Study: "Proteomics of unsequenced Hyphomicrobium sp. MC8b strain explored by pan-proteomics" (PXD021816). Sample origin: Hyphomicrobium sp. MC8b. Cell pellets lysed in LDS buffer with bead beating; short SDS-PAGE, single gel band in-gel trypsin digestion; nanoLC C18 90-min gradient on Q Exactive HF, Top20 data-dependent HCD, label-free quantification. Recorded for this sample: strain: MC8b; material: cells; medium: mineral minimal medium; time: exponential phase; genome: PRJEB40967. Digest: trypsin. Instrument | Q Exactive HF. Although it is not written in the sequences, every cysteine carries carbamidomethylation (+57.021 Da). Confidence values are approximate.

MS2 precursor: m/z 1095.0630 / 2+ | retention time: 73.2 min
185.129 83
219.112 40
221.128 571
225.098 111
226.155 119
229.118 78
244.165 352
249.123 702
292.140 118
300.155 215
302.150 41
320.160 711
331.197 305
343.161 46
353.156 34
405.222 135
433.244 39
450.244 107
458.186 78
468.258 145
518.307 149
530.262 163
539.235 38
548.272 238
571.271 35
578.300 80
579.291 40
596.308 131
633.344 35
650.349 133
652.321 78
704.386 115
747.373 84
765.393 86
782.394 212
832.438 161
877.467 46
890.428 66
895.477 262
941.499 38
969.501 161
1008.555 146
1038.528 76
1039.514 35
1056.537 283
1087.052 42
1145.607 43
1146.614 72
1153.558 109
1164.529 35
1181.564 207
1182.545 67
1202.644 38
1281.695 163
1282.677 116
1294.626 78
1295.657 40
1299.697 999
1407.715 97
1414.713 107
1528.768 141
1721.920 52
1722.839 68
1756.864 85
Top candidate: TFALDLNDPGHILWQHSPK, probability 99%
Mods: none | Molecular formula: C101H149N27O28 | Precursor error: +2.2 ppm | Cleavages seen: 16 of 18 | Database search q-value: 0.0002 | Observed mass: 2188.111 Da | Residues the ladder does not order: T1-F2, P18-K19
Assigned peaks: AL internal at 185.129, FA internal at 219.112, a2 at 221.128, HS internal at 225.098, y2-18 at 226.155, LD internal at 229.118, y2 at 244.165, b2 at 249.123, PGH internal at 292.140, ALD internal at 300.155, b3-18 at 302.150, b3 at 320.160, y3 at 331.197, DLN internal at 343.161, QHS internal at 353.156, PGHI internal at 405.222, b4 at 433.244, y4-18 at 450.244, DLND internal at 458.186, y4 at 468.258, PGHIL internal at 518.307, b5-18 at 530.262, WQHS internal at 539.235, b5 at 548.272, y5-18 at 578.300, y5-17 at 579.291, y5 at 596.308, y11^2+ at 650.349, PGHILW internal at 704.386, y6 at 782.394, y7-18 at 877.467, b8 at 890.428, y7 at 895.477, y8 at 1008.555, y9 at 1145.607, a11 at 1153.558, b11-17 at 1164.529, b11 at 1181.564, y10 at 1202.644, y11-18 at 1281.695, y11-17 at 1282.677, b12 at 1294.626, y11 at 1299.697, b13 at 1407.715, y12 at 1414.713, y13 at 1528.768, y15 at 1756.864